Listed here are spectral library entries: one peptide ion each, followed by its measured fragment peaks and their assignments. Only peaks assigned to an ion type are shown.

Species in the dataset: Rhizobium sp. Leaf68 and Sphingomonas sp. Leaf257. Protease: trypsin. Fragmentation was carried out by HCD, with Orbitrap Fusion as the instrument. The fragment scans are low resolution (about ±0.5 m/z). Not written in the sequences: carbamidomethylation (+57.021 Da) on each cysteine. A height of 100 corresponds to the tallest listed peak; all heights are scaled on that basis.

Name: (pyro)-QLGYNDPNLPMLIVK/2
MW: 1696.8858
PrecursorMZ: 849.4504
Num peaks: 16
129.10 16 y1-H2O
136.09 100 Y immonium
147.10 27 y1
246.16 33 y2
359.25 28 y3
417.24 32 a4
445.18 12 b4
455.31 26 y4-NH3
513.05 19 y9++
656.36 14 b6-H2O
674.34 32 b6
700.51 78 y6
701.31 15 y6 M+1
813.58 16 y7
1024.64 61 y9
1025.67 28 y9 M+1
Probability correct: 99%